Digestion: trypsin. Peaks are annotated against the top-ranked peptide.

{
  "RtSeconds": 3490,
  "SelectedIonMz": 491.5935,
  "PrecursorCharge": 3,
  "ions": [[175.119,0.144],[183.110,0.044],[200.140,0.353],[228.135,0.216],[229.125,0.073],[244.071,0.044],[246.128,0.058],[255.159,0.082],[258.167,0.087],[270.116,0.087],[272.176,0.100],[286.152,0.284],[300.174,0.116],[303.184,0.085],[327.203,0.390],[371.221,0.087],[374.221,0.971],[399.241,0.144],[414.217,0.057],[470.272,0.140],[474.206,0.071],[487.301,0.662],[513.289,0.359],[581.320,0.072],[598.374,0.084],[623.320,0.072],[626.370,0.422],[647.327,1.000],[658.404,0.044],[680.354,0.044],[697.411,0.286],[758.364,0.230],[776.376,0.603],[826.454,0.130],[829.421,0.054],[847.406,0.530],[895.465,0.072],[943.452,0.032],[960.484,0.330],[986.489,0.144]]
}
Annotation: y1+ = 175.119 | a2+ = 200.140 | b2+ = 228.135 | internal WI-CO = 272.176 | y2-NH3+ = 286.152 | internal WI = 300.174 | y2+ = 303.184 | b3+ = 327.203 | y3+ = 374.221 | internal IVW = 399.241 | y4-NH3+ = 470.272 | internal IAEC[Carbamidomethyl] = 474.206 | y4+ = 487.301 | b4+ = 513.289 | a5+ = 598.374 | y10++ = 623.320 | b5+ = 626.370 | y5+ = 647.327 | b6+ = 697.411 | y6-H2O+ = 758.364 | y6+ = 776.376 | b7+ = 826.454 | y7+ = 847.406 | y8-NH3+ = 943.452 | y8+ = 960.484 | b8+ = 986.489
Match: NIVWIAEC[Carbamidomethyl]IAQR (confidence 0.99)
Modified residues: carbamidomethylation on C8 | Chemical formula: C65H105N19O18S | Precursor mass error: -1.3 ppm | Backbone bonds with an ion: 10 of 11 | Measured neutral mass: 1471.759 Da | Residues the ladder does not order: N1-I2